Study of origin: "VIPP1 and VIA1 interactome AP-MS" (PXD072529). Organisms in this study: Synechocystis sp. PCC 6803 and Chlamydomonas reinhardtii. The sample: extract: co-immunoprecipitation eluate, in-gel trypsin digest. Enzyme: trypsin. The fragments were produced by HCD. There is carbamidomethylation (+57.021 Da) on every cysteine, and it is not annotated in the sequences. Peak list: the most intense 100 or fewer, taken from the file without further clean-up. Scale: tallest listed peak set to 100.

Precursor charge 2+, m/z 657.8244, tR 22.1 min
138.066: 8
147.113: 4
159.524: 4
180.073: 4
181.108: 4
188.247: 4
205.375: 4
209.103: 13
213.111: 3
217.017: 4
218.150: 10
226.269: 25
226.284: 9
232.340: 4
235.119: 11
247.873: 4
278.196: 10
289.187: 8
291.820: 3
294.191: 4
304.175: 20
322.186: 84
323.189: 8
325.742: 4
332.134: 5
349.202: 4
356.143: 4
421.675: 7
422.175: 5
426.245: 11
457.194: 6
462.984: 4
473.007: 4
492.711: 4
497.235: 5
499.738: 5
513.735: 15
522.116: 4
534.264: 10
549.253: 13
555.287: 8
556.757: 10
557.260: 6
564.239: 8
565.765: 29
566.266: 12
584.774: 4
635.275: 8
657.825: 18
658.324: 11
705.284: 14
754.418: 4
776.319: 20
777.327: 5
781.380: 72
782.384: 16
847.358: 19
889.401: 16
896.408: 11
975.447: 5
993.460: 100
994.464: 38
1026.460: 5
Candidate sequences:
#1 LAHPDPEEHAAK	high, 99%
Modified residues: none | Elemental formula: C57H87N17O19 | Calculated monoisotopic mass: 1313.6364 Da | Precursor error: -1.6 ppm | Share of listed intensity explained: 77% | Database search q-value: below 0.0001 | Precursor neutral mass: 1313.634 Da | Residues the ladder does not order: L1-A2, P6-E7
Peak assignments: 147.113 is y1 | 218.150 is y2 | 289.187 is y3 | 426.245 is y4 | 555.287 is y5 | 781.380 is y7 | 896.408 is y8 | 993.460 is y9 | 497.235 is y9^2+ | 565.765 is y10^2+ | 322.186 is b3 | 534.264 is b5 | 889.401 is b8 | 1026.460 is b9 | 513.735 is b9^2+ | 549.253 is b10^2+ | 584.774 is b11^2+ | 975.447 is y9-H2O | 556.757 is y10-H2O^2+ | 304.175 is b3-H2O | 294.191 is a3 | 657.825 is parent^2+ | 181.108 is int(AH-CO) | 209.103 is int(AH) | 235.119 is int(HP) | 356.143 is int(PEE) | 564.239 is int(PEEHA) | 635.275 is int(PEEHAA) | 705.284 is int(PDPEEH) | 323.189 is b3 isotope | 557.260 is y10-H2O^2+ isotope | 566.266 is y10^2+ isotope | 658.324 is parent^2+ isotope | 782.384 is y7 isotope | 994.464 is y9 isotope